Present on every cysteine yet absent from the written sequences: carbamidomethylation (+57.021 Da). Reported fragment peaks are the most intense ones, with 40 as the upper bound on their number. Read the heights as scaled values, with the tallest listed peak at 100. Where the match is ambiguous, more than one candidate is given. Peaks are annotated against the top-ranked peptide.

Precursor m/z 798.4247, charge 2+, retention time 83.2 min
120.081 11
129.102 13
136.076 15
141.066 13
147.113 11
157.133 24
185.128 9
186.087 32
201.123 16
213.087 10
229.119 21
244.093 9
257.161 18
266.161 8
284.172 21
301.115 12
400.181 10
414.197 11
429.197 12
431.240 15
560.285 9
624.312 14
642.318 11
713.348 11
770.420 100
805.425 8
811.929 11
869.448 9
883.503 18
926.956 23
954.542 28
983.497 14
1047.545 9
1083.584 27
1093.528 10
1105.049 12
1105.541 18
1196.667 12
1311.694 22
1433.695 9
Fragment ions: immonium F 120.081, y(1)-H2O 129.102, y(1) 147.113, int(AI-CO) 157.133, int(AI) 185.128, b(3) 186.087, int(DL-CO) 201.123, int(DL) 229.119, y(2)-H2O 266.161, y(2) 284.172, b(5) 400.181, int(DLEA) 429.197, y(3) 431.240, y(4) 560.285, int(PLEFH) 624.312, b(8) 713.348, y(6) 770.420, y(7) 883.503, y(8) 954.542, y(9) 1083.584, y(10) 1196.667, y(11) 1311.694
Best hit: GGAVDLEAIPLEFHK
Probability correct: 0.99
Error: -0.4 ppm | Share of listed intensity explained: 67% | Backbone bonds with an ion: 11 of 14 | Protein match: Serpin peptidase inhibitor, clade D (heparin cofactor), member 1 (serpind1, A0A8C4F9N2) | Order not fixed by the main ion series: G1-A3, P10-L11

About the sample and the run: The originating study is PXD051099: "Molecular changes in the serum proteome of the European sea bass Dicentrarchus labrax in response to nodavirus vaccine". The sample is from Dicentrarchus labrax. Experimental condition: material: blood serum. Proteolysis was carried out with trypsin. Instrument of acquisition: Orbitrap Exploris 480.